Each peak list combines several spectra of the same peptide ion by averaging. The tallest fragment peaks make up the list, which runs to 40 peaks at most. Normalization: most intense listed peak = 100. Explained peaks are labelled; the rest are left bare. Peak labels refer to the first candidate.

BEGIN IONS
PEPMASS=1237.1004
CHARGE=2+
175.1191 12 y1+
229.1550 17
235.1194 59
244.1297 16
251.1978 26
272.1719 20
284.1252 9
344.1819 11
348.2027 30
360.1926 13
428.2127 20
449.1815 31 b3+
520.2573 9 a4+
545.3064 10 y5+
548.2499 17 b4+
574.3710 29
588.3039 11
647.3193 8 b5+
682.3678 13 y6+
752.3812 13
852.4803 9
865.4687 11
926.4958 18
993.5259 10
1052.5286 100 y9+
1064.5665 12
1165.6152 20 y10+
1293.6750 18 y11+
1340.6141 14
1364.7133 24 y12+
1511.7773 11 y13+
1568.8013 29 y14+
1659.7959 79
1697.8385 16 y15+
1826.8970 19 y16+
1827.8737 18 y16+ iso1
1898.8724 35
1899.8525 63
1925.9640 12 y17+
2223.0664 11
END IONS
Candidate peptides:
1) FDWVVEEGFAQIPSWHAAVER: 99%
Elemental formula: C116H161N29O32 | Monoisotopic mass: 2472.1862 Da | Matched intensity: 41% | Backbone bonds with an ion: 13 of 20 | Source protein: Lipopolysaccharide heptosyltransferase 1 (waaC, P24173) | Position in protein: 33-53 | Species: Escherichia coli | Order not fixed by the main ion series: F1-W3, P13-W15, A17-E20

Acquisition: organism=Escherichia coli. Peptides were fragmented with HCD.